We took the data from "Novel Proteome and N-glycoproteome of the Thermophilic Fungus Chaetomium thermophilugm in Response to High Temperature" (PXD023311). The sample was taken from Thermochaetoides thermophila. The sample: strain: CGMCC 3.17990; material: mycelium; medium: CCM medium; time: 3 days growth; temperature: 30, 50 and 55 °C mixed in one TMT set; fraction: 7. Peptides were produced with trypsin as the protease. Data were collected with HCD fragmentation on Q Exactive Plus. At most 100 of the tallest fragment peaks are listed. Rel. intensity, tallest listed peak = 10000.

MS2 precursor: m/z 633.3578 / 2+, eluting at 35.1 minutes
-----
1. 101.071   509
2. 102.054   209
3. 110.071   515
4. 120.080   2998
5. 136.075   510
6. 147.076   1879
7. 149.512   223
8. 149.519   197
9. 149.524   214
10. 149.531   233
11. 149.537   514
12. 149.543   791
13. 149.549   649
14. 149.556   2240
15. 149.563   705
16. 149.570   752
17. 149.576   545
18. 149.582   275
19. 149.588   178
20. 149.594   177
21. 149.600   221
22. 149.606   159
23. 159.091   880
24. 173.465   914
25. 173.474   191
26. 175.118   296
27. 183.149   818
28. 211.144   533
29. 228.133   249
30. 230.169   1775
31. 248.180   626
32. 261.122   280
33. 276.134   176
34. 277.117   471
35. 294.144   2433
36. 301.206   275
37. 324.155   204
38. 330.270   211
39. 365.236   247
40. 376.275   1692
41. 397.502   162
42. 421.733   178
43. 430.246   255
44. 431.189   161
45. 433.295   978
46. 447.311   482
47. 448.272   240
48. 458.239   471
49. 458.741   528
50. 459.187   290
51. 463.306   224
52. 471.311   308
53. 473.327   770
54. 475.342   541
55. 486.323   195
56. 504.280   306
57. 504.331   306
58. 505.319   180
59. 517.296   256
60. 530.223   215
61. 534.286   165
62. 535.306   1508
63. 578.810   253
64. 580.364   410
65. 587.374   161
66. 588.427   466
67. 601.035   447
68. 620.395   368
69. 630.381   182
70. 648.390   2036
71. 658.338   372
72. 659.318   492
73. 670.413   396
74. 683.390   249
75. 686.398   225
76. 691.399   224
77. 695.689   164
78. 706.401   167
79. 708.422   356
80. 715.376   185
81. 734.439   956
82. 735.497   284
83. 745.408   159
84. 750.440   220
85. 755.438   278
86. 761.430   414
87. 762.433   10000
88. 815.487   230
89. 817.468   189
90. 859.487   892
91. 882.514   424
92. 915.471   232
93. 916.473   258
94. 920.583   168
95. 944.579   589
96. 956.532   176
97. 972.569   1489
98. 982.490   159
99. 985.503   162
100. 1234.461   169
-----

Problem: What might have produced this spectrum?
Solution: {"[TMT6plex]-AFSLNPLFQ": "secure"}

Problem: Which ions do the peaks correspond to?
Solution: 762.433 -> b5 | 120.080 -> imm. F | 294.144 -> y2 | 648.390 -> b4 | 147.076 -> y1 | 230.169 -> tag ion | 535.306 -> b3 | 972.569 -> b7 | 734.439 -> a5 | 859.487 -> b6 | 183.149 -> int. PL-CO | 944.579 -> a7 | 211.144 -> int. PL | 101.071 -> imm. Q | 277.117 -> y2-NH3 | 620.395 -> a4 | 504.280 -> y4 | 301.206 -> b1 | 517.296 -> b3-H2O | 228.133 -> int. LN | 448.272 -> b2 | 630.381 -> b4-H2O | 276.134 -> y2-H2O | 745.408 -> b5-NH3

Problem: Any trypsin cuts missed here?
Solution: None were missed.